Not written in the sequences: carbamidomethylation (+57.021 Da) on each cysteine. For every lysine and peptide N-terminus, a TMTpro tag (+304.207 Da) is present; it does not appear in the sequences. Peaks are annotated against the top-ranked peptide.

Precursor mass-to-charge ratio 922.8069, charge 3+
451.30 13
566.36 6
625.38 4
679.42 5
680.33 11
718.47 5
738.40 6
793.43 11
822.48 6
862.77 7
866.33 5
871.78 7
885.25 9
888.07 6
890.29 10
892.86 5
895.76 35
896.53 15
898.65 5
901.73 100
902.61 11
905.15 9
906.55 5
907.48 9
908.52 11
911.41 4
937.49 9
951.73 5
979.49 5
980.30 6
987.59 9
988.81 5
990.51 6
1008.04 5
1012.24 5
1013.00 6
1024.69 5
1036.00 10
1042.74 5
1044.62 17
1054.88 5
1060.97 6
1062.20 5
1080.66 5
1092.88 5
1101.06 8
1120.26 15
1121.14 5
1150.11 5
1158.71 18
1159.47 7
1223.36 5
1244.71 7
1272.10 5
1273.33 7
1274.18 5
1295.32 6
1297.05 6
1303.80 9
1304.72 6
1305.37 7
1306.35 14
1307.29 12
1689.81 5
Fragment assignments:
m/z 451.30: y(1)
m/z 566.36: y(2)
m/z 679.42: y(3)
m/z 907.48: y(5)
m/z 680.33: b(3)
m/z 979.49: b(6)
m/z 1080.66: b(7)
m/z 1101.06: b(16)^2
m/z 1158.71: b(17)^2
m/z 822.48: a(5)
m/z 793.43: y(4) or b(4)
m/z 987.59: y(14)^2 or b(14)^2
m/z 1044.62: y(6) or b(15)^2
Sequence: LFDLGETYAFNM[+15.9949]HNNLDK [confident, 98%]
Mass error: +0.3 ppm
Intensity explained: 20%
Cleavages seen: 7 of 17
Protein: Sodium bicarbonate cotransporter 3 (SLC4A7, Q9Y6M7)
Location: 743-760
Taxon: Homo sapiens
Observed mass: 2765.399 Da

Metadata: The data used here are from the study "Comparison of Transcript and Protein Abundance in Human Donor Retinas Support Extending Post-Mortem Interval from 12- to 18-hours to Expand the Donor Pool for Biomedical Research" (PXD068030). The sample is from Homo sapiens. Retina punches were lysed in SDS/TEAB by bead beating and sonication, then S-Trap trypsin digested and TMTpro 16-plex labelled. The mixture was split into 20 online high-pH fractions, then run on low-pH 140-min RP LC on an Orbitrap Eclipse with SPS-MS3. Recorded for this sample: material: retina (macular punch inferior to fovea); mixed in multiplex: post-mortem interval 12 h and 18 h, 7 donors; fraction: high pH fraction 31% acetonitrile. The protease here was trypsin. The mass spectrometer used was Orbitrap Eclipse, with CID as the fragmentation method. Fragment masses are of low resolution, good to about 0.5 m/z.